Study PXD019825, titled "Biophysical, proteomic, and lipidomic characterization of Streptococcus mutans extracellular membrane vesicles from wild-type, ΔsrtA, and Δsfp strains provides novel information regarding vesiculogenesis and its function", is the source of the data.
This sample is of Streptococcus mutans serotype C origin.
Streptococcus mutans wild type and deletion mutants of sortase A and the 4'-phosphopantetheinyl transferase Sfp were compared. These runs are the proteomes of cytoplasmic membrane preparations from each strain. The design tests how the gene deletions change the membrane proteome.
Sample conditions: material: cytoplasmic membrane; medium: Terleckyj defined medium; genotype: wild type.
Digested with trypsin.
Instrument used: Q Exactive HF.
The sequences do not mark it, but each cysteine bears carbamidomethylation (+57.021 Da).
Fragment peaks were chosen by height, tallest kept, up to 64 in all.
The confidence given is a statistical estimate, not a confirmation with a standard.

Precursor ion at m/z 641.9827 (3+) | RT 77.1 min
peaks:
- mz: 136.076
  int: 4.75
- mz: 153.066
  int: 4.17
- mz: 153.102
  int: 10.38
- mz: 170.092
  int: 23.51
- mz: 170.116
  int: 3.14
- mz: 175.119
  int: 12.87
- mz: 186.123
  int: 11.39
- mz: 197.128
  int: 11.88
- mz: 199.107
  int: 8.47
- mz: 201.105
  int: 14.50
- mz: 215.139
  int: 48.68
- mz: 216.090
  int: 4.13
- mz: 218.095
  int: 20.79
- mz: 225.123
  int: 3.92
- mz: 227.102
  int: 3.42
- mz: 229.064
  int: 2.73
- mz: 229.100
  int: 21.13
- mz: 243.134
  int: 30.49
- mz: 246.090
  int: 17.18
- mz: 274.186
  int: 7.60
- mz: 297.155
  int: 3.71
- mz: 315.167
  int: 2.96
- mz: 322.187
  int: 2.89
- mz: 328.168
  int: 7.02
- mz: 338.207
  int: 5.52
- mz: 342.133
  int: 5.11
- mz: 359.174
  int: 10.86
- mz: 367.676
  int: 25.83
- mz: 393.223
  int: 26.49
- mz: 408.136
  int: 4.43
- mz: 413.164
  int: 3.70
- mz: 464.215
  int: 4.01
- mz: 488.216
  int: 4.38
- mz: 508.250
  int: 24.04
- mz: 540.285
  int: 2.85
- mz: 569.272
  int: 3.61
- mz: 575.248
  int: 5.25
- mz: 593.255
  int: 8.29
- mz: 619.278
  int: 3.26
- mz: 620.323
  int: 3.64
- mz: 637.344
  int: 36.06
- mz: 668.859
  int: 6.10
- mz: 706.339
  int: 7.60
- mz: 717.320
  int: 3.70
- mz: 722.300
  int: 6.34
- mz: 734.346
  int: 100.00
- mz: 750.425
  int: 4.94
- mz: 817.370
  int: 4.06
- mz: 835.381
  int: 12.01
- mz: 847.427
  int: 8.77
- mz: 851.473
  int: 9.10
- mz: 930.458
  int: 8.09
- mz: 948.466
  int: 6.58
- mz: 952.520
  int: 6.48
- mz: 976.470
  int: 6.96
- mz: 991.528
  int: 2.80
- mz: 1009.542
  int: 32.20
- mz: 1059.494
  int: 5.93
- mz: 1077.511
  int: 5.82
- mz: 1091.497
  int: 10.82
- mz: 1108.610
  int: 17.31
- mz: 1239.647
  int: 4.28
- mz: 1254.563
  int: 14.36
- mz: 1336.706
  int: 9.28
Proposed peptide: EILEGKYDELPEDAFR
Confidence: firm, 99%
Elemental formula: C86H130N20O30
Precursor error: +0.1 ppm
Intensity explained: 53%
Backbone bonds with an ion: 10 of 15
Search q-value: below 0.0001
Protein: ATP synthase subunit beta (atpD, P95789)
Taxon: Streptococcus mutans
Residues whose order the peaks leave open: E1-I2, L3-K6, P11-E12
Annotated peaks: y1 175.119, y2 322.187, y3 393.223, y4 508.250, y6 734.346, y6^2 367.676, y7 847.427, y8 976.470, y9 1091.497, y10 1254.563, b2 243.134, b8 948.466, b9 1077.511, y5-H2O 619.278, y6-NH3 717.320, b2-H2O 225.123, b3-H2O 338.207, b8-H2O 930.458, b9-H2O 1059.494, a2 215.139, int. GK 186.123, int. PE-CO 199.107, int. PE 227.102, int. EGK-H2O 297.155, int. EGK 315.167, int. YDE 408.136, int. PEDA 413.164, int. GKYD 464.215, imm. Y 136.076
Apparently also in the isolation window: NMIEVPMVGTTIPHEVR [z=3] - b2 246.090, y2 274.186, b3 359.174, b4 488.216, y4 540.285, y5 637.344, y6 750.425, y7 851.473, y8 952.520, y9 1009.542, y10 1108.610, y11 1239.647, y12 1336.706